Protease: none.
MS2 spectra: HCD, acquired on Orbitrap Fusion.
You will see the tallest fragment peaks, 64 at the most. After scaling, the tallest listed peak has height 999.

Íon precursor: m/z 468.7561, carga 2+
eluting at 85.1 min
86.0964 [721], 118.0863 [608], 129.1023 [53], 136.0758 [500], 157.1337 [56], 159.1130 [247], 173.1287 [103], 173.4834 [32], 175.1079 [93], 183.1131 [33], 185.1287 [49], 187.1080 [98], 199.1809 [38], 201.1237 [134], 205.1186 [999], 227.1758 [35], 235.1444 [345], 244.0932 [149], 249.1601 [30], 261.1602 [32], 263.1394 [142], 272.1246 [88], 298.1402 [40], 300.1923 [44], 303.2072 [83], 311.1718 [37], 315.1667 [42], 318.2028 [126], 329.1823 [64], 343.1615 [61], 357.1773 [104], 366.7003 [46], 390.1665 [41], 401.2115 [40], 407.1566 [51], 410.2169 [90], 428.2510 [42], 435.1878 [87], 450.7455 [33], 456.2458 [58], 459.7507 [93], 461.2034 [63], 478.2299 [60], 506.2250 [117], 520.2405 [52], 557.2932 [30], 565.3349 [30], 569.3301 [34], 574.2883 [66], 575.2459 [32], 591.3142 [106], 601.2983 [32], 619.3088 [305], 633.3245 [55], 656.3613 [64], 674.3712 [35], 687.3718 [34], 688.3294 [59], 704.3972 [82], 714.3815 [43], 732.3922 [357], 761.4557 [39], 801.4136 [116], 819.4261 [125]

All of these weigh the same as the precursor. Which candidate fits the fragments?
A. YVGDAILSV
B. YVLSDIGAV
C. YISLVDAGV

Candidate A.

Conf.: very high, 99%
Marked peaks: imm L/I (86.0964), y1 (118.0863), imm Y (136.0758), AI-CO internal (157.1337), LS-CO internal (173.1287), LS-H2O internal (183.1131), AI internal (185.1287), y2-H2O (187.1080), IL-CO internal (199.1809), LS internal (201.1237), y2 (205.1186), IL internal (227.1758), a2 (235.1444), GDA internal (244.0932), b2 (263.1394), VGD internal (272.1246), y3-H2O (300.1923), y3 (318.2028), VGDA internal (343.1615), GDAI internal (357.1773), b4 (435.1878), parent-H2O++ (459.7507), a5 (478.2299), b5 (506.2250), a6 (591.3142), b6-H2O (601.2983), b6 (619.3088), y7-H2O (656.3613), y7 (674.3712), a7 (704.3972), b7-H2O (714.3815), b7 (732.3922), b8-H2O (801.4136), b8 (819.4261)